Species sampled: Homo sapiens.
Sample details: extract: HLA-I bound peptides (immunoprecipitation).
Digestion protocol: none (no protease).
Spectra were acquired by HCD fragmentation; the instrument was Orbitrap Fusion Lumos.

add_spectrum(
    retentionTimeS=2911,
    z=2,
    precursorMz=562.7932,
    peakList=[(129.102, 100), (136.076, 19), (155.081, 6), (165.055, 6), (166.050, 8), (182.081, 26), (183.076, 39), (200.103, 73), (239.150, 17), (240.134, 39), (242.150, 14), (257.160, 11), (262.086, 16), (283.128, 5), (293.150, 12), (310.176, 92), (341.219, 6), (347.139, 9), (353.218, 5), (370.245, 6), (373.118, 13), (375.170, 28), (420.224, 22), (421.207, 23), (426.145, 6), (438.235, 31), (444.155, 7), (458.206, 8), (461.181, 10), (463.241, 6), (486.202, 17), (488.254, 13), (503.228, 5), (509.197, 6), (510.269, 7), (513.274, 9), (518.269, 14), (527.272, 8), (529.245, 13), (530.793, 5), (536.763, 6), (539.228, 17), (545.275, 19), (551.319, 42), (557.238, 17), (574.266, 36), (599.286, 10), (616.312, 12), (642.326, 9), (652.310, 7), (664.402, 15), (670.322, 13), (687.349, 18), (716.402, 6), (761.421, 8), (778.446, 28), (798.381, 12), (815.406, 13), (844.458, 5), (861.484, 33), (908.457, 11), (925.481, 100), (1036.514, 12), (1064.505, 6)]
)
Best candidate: AQM(+15.99)NLLQKY (0.99)
Mods: oxidation on M3
Chemical formula: C49H81N13O15S
Calculated mass: 1123.5696 Da
Backbone bonds with an ion: 8 of 8
Precursor neutral mass: 1123.572 Da
Order not fixed by the main ion series: none
What each peak is: 136.076: imm. Y, 182.081: y1+, 183.076: b2-NH3+, 200.103: b2+, 242.150: internal LQ, 257.160: internal QK, 262.086: internal M(+15.99)N, 293.150: y2-NH3+, 310.176: y2+, 341.219: internal NLL, 347.139: b3+, 370.245: internal LQK, 375.170: internal M(+15.99)NL, 420.224: y3-H2O+, 421.207: y3-NH3+, 438.235: y3+, 444.155: b4-NH3+, 461.181: b4+, 463.241: y7++, 488.254: internal M(+15.99)NLL, 503.228: internal QM(+15.99)NL, 510.269: b5-CH4SO+, 527.272: y8++, 530.793: precursor-CH4SO++, 551.319: y4+, 557.238: b5-NH3+, 574.266: b5+, 664.402: y5+, 670.322: b6-NH3+, 687.349: b6+, 761.421: y6-NH3+, 778.446: y6+, 798.381: b7-NH3+, 815.406: b7+, 861.484: y7-CH4SO+, 908.457: y7-NH3+, 925.481: y7+, 1036.514: y8-NH3+